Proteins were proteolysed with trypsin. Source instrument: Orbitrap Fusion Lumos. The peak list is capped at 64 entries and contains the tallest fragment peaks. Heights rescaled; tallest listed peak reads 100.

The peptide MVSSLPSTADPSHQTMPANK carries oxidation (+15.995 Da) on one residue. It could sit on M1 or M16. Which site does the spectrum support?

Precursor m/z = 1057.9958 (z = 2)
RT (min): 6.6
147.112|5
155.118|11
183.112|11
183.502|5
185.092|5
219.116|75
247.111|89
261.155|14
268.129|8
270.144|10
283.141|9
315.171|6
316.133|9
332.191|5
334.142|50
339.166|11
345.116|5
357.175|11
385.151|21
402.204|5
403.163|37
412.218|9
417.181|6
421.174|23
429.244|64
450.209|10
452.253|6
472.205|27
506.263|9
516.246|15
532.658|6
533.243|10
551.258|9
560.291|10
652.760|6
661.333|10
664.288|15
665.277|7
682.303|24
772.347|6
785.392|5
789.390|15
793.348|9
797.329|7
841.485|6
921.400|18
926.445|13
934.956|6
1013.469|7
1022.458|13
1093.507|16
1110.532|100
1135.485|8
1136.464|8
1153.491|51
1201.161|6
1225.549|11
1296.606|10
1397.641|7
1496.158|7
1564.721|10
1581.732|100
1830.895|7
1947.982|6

So it is M1: M[+15.9949]VSSLPSTADPSHQTMPANK. Localization to M1 is in line with b2 at 247.111, y10 at 1110.532 and y15 at 1581.732; localization to M16 is not.

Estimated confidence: secure
Ion assignments:
1581.732  y15
1110.532  y10
247.111  b2
219.116  a2
429.244  y4
334.142  b3
403.163  b4-H2O
472.205  int. PSTAD
421.174  b4
1093.507  y10-NH3
789.390  y7
516.246  b5-H2O
261.155  y2
926.445  y8
357.175  b4-CH4SO
183.112  b2-CH4SO
1225.549  y11
560.291  y5
270.144  b3-CH4SO
661.333  y6
1296.606  y12
1564.721  y15-NH3
450.209  int. PSHQ
283.141  int. PAN
412.218  y4-NH3
316.133  b3-H2O
551.258  int. PSHQT
1397.641  y13
1013.469  y9
315.171  y3-NH3
185.092  int. PS
332.191  y3
147.112  y1